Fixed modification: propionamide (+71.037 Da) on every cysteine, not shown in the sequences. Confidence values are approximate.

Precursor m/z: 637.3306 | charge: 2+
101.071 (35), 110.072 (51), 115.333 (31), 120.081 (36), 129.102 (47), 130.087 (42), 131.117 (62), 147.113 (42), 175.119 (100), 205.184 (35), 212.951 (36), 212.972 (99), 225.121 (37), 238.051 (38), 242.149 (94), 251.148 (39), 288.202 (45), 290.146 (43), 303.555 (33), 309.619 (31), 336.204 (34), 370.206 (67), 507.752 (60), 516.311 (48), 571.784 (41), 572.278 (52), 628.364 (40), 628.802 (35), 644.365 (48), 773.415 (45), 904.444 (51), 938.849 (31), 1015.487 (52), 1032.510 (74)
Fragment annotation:
y1+ 147.11
y5+ 516.31
y6+ 644.37
y7+ 773.42
y8+ 904.44
y9+ 1032.51
b2+ 242.15
b3+ 370.21
y1-H2O+ 129.10
y1-NH3+ 130.09
y9-NH3+ 1015.49
y9-H2O++ 507.75
y10-H2O++ 571.78
y10-NH3++ 572.28
b2-NH3+ 225.12
imm Q 101.07
Proposed peptide: LQQMEQAAQVK (99%)
Formula: C53H92N16O18S; Calculated monoisotopic mass: 1272.6496 Da; Cleavages seen: 6 of 10; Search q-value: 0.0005; From protein: Microtubule actin crosslinking factor 1 (MACF1, A0AAA9T0L5); Taxon: Bos taurus; Precursor neutral mass: 1272.647 Da; Order taken from the database: L1-Q2, A7-V10

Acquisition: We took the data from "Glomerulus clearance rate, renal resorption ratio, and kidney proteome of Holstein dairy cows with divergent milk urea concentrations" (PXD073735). Species of origin: Bos taurus. Conditions of this sample: strain: German Holstein; material: kidney cortex and medulla; medium: total mixed ration, 15% crude protein. Digest: trypsin. Mass spectrometer: Q Exactive HF.